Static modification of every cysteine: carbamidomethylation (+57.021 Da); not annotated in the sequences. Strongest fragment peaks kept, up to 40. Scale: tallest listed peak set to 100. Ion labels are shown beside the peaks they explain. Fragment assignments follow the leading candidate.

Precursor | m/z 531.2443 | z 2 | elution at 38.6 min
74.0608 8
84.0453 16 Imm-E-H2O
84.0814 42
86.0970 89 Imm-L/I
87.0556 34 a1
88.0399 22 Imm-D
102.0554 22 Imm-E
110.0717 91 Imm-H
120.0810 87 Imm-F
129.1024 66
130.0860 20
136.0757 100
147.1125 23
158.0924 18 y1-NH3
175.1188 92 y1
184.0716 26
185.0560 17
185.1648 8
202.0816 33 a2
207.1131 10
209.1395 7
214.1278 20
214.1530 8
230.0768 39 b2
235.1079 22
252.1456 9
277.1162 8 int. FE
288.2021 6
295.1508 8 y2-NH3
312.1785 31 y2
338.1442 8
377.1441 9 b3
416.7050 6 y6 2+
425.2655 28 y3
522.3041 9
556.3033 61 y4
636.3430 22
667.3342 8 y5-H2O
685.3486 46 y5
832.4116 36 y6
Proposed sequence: NDFEMIHR 0.99
Precursor error: -1.9 ppm
Intensity explained: 65%
Cleavages seen: 6 of 7
Observed mass: 1060.474 Da

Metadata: The biological material was derived from Dreissena polymorpha. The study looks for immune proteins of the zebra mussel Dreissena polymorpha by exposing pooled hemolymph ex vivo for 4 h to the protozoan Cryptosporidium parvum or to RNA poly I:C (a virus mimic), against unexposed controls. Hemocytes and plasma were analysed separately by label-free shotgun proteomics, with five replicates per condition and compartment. The protease used was trypsin. The mass spectrometer used for acquisition was Q Exactive HF.